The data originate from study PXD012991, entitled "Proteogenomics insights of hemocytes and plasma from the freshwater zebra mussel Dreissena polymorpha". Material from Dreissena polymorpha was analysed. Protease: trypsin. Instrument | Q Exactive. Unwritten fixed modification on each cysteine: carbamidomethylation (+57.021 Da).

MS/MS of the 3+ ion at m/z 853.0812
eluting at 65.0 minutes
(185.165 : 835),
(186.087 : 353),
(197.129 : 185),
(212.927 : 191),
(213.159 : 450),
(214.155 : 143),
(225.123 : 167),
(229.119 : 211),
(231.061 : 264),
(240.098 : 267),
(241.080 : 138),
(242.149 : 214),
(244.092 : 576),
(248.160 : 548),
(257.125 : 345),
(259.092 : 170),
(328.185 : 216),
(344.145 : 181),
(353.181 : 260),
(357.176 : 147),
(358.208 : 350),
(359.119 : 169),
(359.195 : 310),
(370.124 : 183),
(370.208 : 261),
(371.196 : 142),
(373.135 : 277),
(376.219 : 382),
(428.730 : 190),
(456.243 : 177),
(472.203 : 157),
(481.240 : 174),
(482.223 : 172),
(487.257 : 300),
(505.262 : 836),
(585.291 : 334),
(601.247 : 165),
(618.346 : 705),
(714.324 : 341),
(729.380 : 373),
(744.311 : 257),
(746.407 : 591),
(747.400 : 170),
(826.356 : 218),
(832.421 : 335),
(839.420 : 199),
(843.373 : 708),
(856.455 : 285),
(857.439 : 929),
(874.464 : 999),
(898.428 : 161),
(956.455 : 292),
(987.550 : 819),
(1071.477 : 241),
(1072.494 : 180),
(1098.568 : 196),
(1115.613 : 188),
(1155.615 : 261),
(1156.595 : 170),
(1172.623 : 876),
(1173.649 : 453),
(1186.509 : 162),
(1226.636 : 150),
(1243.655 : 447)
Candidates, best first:
#1 VIDQEEELDDQAGQIQQLEQTK, 99%
PTMs: none
Formula: C106H173N29O44
Monoisotopic mass: 2556.2191 Da
Explained intensity: 82%
Cleavages seen: 19 of 21
Source protein: Myosin motor domain-containing protein (DPMN_000729, A0A9D4MHX9)
Position in protein: 1845-1866
Organism: Dreissena polymorpha
Annotated peaks: 185.165 a2; 186.087 internal-GQ; 213.159 b2; 214.155 internal-QI-CO; 229.119 internal-ID; 231.061 internal-DD; 241.080 internal-EE-H2O; 242.149 internal-QI; 244.092 internal-DQ; 248.160 y2; 257.125 internal-QQ; 259.092 internal-EE; 328.185 b3; 344.145 internal-LDD; 357.176 internal-IDQ; 358.208 y3-H2O; 359.119 internal-DDQ; 359.195 y3-NH3; 370.208 internal-QIQ; 373.135 internal-DQE; 376.219 y3; 428.730 y7-H2O^2+; 456.243 b4; 472.203 internal-LDDQ; 487.257 y4-H2O; 505.262 y4; 585.291 b5; 618.346 y5; 714.324 b6; 729.380 y6-NH3; 746.407 y6; 826.356 b7-NH3; 843.373 b7; 856.455 y7-H2O; 857.439 y7-NH3; 874.464 y7; 956.455 b8; 987.550 y8; 1071.477 b9; 1098.568 y9-NH3; 1115.613 y9; 1155.615 y10-NH3; 1172.623 y10; 1186.509 b10; 1226.636 y11-NH3; 1243.655 y11